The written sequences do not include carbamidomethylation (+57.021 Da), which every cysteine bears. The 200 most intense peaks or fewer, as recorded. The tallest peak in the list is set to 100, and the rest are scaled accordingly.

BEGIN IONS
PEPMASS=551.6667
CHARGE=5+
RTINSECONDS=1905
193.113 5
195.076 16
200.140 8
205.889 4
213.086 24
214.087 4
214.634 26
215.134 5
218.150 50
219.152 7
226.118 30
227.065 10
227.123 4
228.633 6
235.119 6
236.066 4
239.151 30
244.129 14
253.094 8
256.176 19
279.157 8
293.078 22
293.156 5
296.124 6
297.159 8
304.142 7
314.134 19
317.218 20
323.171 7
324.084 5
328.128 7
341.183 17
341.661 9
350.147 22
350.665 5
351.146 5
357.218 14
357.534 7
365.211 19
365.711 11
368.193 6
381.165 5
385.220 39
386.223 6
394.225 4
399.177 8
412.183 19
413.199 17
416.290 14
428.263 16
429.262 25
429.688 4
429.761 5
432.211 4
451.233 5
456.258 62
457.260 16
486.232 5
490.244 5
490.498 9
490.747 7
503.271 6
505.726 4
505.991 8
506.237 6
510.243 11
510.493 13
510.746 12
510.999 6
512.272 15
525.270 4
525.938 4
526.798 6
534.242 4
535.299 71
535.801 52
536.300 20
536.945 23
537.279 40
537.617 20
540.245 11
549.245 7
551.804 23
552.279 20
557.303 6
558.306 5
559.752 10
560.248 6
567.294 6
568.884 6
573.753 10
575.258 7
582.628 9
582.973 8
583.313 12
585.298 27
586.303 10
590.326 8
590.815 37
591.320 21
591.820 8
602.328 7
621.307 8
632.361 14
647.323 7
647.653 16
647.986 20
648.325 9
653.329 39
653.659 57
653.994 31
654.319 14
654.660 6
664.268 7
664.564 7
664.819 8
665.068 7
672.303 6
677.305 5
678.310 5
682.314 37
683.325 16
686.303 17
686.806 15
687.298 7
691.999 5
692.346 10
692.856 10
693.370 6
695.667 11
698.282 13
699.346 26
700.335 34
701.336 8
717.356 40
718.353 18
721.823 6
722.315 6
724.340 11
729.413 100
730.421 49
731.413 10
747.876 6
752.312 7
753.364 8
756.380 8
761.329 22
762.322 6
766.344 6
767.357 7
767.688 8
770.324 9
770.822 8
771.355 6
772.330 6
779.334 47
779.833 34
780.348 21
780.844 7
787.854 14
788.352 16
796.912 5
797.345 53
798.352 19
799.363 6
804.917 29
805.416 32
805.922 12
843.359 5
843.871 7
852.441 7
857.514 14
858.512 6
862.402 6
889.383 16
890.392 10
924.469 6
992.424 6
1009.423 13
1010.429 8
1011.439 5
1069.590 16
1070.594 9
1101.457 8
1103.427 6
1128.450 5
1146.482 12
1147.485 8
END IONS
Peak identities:
- 218.15: y2+
- 317.22: y3+
- 416.29: y4+
- 632.36: y6+
- 729.41: y7+
- 365.21: y7++
- 857.51: y8+
- 429.26: y8++
- 1069.59: y10+
- 535.30: y10++
- 756.38: y14++
- 804.92: y15++
- 536.95: y15+++
- 582.63: y16+++
- 653.33: y18+++
- 256.18: b2+
- 385.22: b3+
- 193.11: b3++
- 456.26: b4+
- 228.63: b4++
- 585.30: b5+
- 293.16: b5++
- 700.34: b6+
- 350.67: b6++
- 797.35: b7+
- 399.18: b7++
- 1009.42: b9+
- 1146.48: b10+
- 573.75: b10++
- 686.30: b12++
- 721.82: b13++
- 779.33: b14++
- 843.36: b15++
- 780.35: b21+++
- 200.14: y2-H2O+
- 590.33: y11-H2O++
- 590.82: y11-NH3++
- 747.88: y14-NH3++
- 239.15: b2-NH3+
- 368.19: b3-NH3+
- 567.29: b5-H2O+
- 682.31: b6-H2O+
- 341.66: b6-H2O++
- 677.31: b12-H2O++
- 770.32: b14-H2O++
- 357.22: a3+
- 428.26: a4+
- 557.30: a5+
- 195.08: int. N(-nh3)P
- 213.09: int. PD
- 226.12: int. PQ
- 235.12: int. HP
- 244.13: int. DK
- 253.09: int. DH
- 296.12: int. PSE-H2O
- 297.16: int. PQA
- 314.13: int. PSE
- 341.18: int. PDK
- 350.15: int. PDH
- 412.18: int. PQAD
- 486.23: int. REAE
- 512.27: int. PSEVV
- 525.27: int. PDKPS
- 540.25: int. PQADQ
- 575.26: int. PDHPQ
- 583.31: int. PSEVVA
- 219.15: y2+ 13C
- 227.12: int. PQ 13C
- 365.71: y7++ 13C
- 386.22: b3+ 13C
- 429.76: y8++ 13C
- 457.26: b4+ 13C
- 535.80: y10++ 13C
- 536.30: y10++ 13C2
- 537.28: y15+++ 13C
- 537.62: y15+++ 13C2
- 586.30: b5+ 13C
- 591.32: y11-NH3++ 13C
- 591.82: y11-NH3++ 13C2
- 653.66: y18+++ 13C
- 653.99: y18+++ 13C2
- 686.81: b12++ 13C
- 701.34: b6+ 13C
- 730.42: y7+ 13C
- 770.82: b14-H2O++ 13C
- 779.83: b14++ 13C
- 798.35: b7+ 13C
- 799.36: b7+ 13C2
- 805.42: y15++ 13C
- 805.92: y15++ 13C2
- 858.51: y8+ 13C
- 1010.43: b9+ 13C
- 1011.44: b9+ 13C2
- 1070.59: y10+ 13C
- 1147.49: b10+ 13C
Best candidate: VREAEDN(-nh3)PDHPQADQPDKPSEVVAK (prob. 0.75); anything else (prob. 0.25)
Observed mass: 2753.297 Da

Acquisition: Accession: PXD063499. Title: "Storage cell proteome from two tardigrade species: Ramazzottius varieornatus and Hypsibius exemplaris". Organisms in this study: Ramazzottius varieornatus and Hypsibius exemplaris. Proteins were subjected to digestion with trypsin. Fragmentation was carried out by HCD, with Orbitrap Exploris 480 as the instrument.